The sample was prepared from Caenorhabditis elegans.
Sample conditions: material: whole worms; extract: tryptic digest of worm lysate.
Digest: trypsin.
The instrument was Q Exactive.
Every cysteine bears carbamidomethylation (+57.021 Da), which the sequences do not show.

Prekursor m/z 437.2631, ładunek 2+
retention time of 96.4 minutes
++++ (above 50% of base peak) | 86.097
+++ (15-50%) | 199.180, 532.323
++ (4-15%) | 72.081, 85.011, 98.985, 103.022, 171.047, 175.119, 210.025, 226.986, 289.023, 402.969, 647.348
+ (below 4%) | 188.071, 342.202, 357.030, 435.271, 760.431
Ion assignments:
86.097 → immonium L/I
175.119 → y1
199.180 → a2
342.202 → b3
435.271 → y3
532.323 → y4
647.348 → y5
760.431 → y6
Best hit: IIDPLFR (confidence 0.99)
Calculated monoisotopic mass: 872.5120 Da; Mass error: -0.4 ppm; Matched intensity: 66%; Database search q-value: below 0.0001; Taxon: Caenorhabditis elegans; Residues whose order the peaks leave open: L5-F6